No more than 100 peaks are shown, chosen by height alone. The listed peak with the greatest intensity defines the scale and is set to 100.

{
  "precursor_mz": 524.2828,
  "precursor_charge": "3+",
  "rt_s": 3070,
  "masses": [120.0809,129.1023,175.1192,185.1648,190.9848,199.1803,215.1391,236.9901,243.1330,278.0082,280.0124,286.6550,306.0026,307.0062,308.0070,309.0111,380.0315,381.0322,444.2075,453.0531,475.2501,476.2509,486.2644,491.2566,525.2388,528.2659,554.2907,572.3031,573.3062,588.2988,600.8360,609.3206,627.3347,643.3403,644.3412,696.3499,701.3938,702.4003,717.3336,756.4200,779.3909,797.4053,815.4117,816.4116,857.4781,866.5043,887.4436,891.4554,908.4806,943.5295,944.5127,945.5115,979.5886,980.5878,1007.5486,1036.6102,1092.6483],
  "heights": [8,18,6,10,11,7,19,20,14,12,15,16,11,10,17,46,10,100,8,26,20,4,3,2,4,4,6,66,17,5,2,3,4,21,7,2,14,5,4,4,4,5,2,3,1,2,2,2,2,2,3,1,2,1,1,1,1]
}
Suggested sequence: LESPTVSTLAPPSSGK, 99%
Elemental formula: C68H115N17O25; Theoretical neutral mass: 1569.8250 Da; Mass error: +1.0 ppm; Bond coverage: 8 of 15; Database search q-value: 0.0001; Species: Mus musculus; Order not fixed by the main ion series: L1-E2, S3-T5, P12-K16
Fragment annotation:
mz,ion
475.2501,y5+
572.3031,y6+
286.6550,y6++
643.3403,y7+
756.4200,y8+
857.4781,y9+
243.1330,b2+
528.2659,b5+
627.3347,b6+
815.4117,b8+
129.1023,y1-H2O+
554.2907,y6-H2O+
609.3206,b6-H2O+
696.3499,b7-H2O+
797.4053,b8-H2O+
215.1391,a2+
476.2509,y5+ iso1
573.3062,y6+ iso1
644.3412,y7+ iso1

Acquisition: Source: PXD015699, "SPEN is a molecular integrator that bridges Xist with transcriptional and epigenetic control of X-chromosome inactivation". The analysed material came from Mus musculus. Sample conditions: material: nuclear extract; extract: GFP-trap immunoprecipitate. Proteolysis was carried out with trypsin. Precursors were fragmented using HCD; instrument: Q Exactive HF-X.